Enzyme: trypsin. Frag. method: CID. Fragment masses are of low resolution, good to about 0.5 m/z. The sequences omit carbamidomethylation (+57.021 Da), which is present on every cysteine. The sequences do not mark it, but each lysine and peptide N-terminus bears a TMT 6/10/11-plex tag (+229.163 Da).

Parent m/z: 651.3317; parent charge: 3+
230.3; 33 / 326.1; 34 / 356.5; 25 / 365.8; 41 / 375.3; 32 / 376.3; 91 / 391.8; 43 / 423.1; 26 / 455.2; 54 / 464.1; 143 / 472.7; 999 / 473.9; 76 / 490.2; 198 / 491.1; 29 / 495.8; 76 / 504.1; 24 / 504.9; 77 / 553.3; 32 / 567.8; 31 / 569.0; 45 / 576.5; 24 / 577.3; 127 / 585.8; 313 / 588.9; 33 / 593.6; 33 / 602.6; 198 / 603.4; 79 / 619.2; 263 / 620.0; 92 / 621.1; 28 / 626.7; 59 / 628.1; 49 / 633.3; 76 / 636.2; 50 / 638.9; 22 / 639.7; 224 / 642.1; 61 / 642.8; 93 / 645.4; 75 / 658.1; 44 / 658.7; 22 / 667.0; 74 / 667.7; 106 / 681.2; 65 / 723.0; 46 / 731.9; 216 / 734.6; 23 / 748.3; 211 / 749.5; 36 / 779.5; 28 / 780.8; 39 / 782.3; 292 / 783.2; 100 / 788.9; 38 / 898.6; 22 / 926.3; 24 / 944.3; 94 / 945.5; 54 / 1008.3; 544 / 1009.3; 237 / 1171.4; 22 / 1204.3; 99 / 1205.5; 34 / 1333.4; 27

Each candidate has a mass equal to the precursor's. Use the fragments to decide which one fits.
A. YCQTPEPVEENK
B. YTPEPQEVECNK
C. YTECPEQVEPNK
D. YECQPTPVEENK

A

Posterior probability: 99%
Ion assignments:
376.3	y1
490.2	y2
619.2	y3
748.3	y4
944.3	y6
472.7	y6 2+
585.8	y8 2+
636.2	y9 2+
681.2	b3
782.3	b4
1008.3	b6
1204.3	b8
602.6	b8 2+
667.7	b9 2+
731.9	b10 2+
788.9	b11 2+
593.6	b8-H2O 2+
464.1	y6-NH3 2+ or y6-H2O 2+
577.3	y8-NH3 2+ or y8-H2O 2+
491.1	y2 M+1
749.5	y4 M+1
783.2	b4 M+1
945.5	y6 M+1
1009.3	b6 M+1
1205.5	b8 M+1